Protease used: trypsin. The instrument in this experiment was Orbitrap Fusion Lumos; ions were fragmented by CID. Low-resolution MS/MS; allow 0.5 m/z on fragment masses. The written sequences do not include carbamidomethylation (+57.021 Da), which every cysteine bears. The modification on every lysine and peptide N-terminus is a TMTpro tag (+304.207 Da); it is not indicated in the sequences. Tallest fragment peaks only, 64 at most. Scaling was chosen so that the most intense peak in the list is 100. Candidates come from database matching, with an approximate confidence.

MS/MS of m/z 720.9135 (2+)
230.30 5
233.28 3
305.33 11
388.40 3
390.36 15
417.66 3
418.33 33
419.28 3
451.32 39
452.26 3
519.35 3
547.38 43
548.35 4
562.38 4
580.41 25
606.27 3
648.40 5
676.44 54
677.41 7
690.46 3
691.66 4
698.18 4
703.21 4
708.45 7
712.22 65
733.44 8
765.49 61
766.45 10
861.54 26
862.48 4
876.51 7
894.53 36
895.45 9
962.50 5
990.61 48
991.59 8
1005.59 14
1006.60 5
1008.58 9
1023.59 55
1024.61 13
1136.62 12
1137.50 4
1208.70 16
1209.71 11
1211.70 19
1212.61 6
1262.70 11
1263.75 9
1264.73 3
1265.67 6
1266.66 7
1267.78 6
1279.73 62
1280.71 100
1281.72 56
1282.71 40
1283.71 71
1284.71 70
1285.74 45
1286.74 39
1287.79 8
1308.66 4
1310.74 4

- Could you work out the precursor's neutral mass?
  1439.812 Da, the result of (m/z minus 1.00728) times 2.

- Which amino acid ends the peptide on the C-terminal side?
  Residue: lysine (K).

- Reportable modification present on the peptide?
  Nope.

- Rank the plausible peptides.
  LEEGQEK, probability 99%

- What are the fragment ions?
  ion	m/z
y1+	451.32
y2+	580.41
y3+	708.45
y4+	765.49
y5+	894.53
y6+	1023.59
b1+	418.33
b2+	547.38
b3+	676.44
b4+	733.44
b5+	861.54
b6+	990.61
y2-H2O+	562.38
y3-H2O+	690.46
y5-H2O+	876.51
y6-H2O+	1005.59
a1+	390.36
a2+	519.35
a3+	648.40
a6+	962.50
precursor-H2O++	712.22
b1+ isotope	419.28
y1+ isotope	452.26
b2+ isotope	548.35
b3+ isotope	677.41
y4+ isotope	766.45
b5+ isotope	862.48
y5+ isotope	895.45
b6+ isotope	991.59
y6+ isotope	1024.61